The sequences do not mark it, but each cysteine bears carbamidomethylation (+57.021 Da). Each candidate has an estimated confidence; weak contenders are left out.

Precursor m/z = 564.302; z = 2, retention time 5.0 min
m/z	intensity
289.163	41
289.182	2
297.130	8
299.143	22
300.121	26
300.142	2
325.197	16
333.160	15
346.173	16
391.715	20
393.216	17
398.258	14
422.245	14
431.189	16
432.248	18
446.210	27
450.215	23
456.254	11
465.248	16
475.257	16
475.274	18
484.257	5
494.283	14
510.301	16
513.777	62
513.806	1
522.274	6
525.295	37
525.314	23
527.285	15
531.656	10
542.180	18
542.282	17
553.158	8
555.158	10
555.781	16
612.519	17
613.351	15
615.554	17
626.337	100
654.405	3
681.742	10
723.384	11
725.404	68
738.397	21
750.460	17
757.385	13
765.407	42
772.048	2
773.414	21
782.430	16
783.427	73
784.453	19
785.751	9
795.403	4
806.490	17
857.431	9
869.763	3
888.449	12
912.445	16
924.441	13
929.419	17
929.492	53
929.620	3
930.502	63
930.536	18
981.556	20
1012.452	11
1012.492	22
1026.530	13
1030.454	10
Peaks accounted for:
| m/z | ion |
|---|---|
| 289.163 | y2 +NR |
| 525.295 | y4 +HV |
| 626.337 | y5 +T |
| 725.404 | y6 +V |
| 782.430 | y7 +G |
| 391.715 | y7(2+) |
| 929.492 | y8 +F |
| 465.248 | y8(2+) |
| 1026.530 | y9 +P |
| 513.777 | y9(2+) |
| 346.173 | b3 +TPF |
| 765.407 | y7-NH3 |
| 456.254 | y8-H2O(2+) |
| 484.257 | b5-H2O |
| 555.781 | prec-NH3(2+) |
Call: TPFGVTHVNR
Probability correct: 99%
Theoretical neutral mass: 1126.5883 Da; Intensity explained: 37%; Bonds covered: 7 of 9; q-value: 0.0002; Protein match: Radial spoke head protein 9 homolog (Rsph9, Q9D9V4); Measured neutral mass: 1126.589 Da; Residues whose order the peaks leave open: H7-V8, N9-R10

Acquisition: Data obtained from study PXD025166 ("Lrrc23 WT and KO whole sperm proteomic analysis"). The sample is from Mus musculus. Peptides were produced with trypsin as the protease. Instrument = timsTOF Pro.